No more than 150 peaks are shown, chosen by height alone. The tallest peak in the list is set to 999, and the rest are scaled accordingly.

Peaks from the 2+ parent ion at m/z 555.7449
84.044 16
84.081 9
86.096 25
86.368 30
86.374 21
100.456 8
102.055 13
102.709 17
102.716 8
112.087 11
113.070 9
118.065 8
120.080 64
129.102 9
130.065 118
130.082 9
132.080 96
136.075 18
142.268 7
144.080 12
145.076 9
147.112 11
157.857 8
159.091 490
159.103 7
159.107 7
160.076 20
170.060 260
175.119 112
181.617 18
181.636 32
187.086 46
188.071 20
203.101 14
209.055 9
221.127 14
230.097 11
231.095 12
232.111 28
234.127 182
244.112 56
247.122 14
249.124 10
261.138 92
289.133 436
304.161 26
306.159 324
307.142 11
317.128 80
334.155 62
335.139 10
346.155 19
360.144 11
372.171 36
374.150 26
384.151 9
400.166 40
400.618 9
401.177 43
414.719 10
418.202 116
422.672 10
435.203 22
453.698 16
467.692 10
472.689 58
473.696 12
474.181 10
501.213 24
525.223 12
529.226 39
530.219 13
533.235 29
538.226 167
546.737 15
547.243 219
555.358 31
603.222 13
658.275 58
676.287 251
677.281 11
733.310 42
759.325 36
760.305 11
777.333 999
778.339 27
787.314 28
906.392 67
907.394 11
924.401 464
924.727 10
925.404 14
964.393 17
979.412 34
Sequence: WFTEENER (confident)
Mods: none
Chemical formula: C49H67N13O17
Theoretical neutral mass: 1109.4778 Da
Precursor mass error: -2.3 ppm
Intensity explained: 60%
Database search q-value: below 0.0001
Measured neutral mass: 1109.475 Da
Peak annotations:
ion	m/z
imm(E-H2O)	84.044
imm(E)	102.055
imm(R-NH3)	112.087
imm(F)	120.080
imm(W)	159.091
y1	175.119
TE-CO internal	203.101
FT-CO internal	221.127
TE internal	231.095
FT internal	249.124
y2	304.161
a2	306.159
b2	334.155
y3-NH3	401.177
y3	418.202
b3	435.203
y7-H2O^2	453.698
TEEN internal	474.181
y4-H2O	529.226
y4-NH3	530.219
prec-H2O^2	546.737
y4	547.243
y5-H2O	658.275
y5	676.287
y6-H2O	759.325
y6-NH3	760.305
y6	777.333
y6 13C	778.339
y7-H2O	906.392
y7-H2O 13C	907.394
y7	924.401
y7 13C	925.404

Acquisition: The sample derives from Arabidopsis thaliana. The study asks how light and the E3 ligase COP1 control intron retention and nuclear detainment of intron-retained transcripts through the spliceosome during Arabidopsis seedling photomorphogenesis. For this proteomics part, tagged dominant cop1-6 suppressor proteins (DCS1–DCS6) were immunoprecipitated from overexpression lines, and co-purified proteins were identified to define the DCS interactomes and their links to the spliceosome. The sample: genotype: DCS2 overexpression (YFP tag); treatment: immunoprecipitation bait DCS2 (YFP tag). Peptides were produced with trypsin as the protease. Acquisition details: instrument Orbitrap Fusion, fragmentation HCD.